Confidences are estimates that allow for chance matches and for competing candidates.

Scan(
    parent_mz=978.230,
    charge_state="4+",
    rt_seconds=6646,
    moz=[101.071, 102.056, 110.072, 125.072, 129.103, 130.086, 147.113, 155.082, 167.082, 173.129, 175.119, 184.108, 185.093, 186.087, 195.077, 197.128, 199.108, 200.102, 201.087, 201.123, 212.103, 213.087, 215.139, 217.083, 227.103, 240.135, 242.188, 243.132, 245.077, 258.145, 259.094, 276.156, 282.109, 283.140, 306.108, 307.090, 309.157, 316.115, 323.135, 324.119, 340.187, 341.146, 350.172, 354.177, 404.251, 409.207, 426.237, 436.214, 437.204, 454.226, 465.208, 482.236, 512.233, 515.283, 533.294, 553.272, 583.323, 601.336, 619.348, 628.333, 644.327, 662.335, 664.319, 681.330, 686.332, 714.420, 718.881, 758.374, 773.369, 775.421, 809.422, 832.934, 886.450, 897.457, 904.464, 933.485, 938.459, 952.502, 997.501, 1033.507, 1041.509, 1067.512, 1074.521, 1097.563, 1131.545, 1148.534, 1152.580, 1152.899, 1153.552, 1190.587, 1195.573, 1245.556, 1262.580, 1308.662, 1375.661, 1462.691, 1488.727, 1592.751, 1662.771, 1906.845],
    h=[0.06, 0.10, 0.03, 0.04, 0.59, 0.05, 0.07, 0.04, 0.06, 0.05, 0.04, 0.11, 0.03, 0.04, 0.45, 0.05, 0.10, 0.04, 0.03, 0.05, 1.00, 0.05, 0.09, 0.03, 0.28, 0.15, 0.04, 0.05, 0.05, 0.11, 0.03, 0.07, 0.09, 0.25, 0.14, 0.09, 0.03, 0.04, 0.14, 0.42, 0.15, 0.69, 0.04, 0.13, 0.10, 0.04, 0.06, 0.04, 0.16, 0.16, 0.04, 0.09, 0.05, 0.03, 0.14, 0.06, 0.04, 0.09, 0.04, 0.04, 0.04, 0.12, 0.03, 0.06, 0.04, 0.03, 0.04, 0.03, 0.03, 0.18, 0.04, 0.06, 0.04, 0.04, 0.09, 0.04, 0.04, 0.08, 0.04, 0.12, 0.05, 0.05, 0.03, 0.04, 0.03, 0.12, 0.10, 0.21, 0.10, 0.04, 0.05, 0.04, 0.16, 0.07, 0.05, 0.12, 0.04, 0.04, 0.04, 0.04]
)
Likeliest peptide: NPELPNAAQAQKEEQLKIDEAESLNDEELEEKEK isolated at M+1 (confidence 90%)
Modified residues: none | Chemical formula: C164H266N44O66 | Calculated mass: 3907.8811 Da | Intensity explained: 73% | Source protein: SWI/SNF-related matrix-associated actin-dependent regulator of chromatin subfamily A member 5 (SMARCA5, O60264) | Position in protein: 803-836 | Taxon: Homo sapiens
Ion assignments: 212.103: b2, 341.146: b3, 129.103: y1-H2O, 195.077: b2-NH3, 324.119: b3-NH3, 227.103: internal PE, 283.140: internal PNA, 775.421: y6, 1262.580: y10, 437.204: b4-NH3, 454.226: b4, 340.187: internal PEL, 323.135: b3-H2O, 533.294: y4, 354.177: internal PNAA, 662.335: y5, 1033.507: y8, 1148.534: y9, 1462.691: y12, 184.108: a2, 258.145: y2-H2O, 102.056: Imm-E, 404.251: y3, 199.108: internal PE-CO, 482.236: internal PNAAQ, 904.464: y7, 215.139: internal EL-CO, 276.156: y2, 147.113: y1, 553.272: internal PNAAQA, 426.237: a4, 101.071: Imm-Q, 201.123: internal SL, 173.129: internal SL-CO, 1375.661: y11, 245.077: internal DE, 130.086: y1-NH3, 243.132: internal EL, 886.450: y7-H2O, 644.327: y5-H2O, 1245.556: y10-NH3, 316.115: internal DEA, 186.087: internal NA, 242.188: internal LK, 1662.771: y14, 200.102: internal AQ, 1906.845: y16, 259.094: internal EE, 217.083: internal ES, 201.087: internal EA, 1074.521: y18²⁺, 515.283: y4-H2O

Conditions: Sample origin: Homo sapiens. Recorded for this sample: material: peripheral blood mononuclear cells; treatment: inflammatory stimulation; extract: nuclear proteins; method: Q Exactive LC-MS/MS. Cleaved with trypsin. Note that fragmentation was by HCD.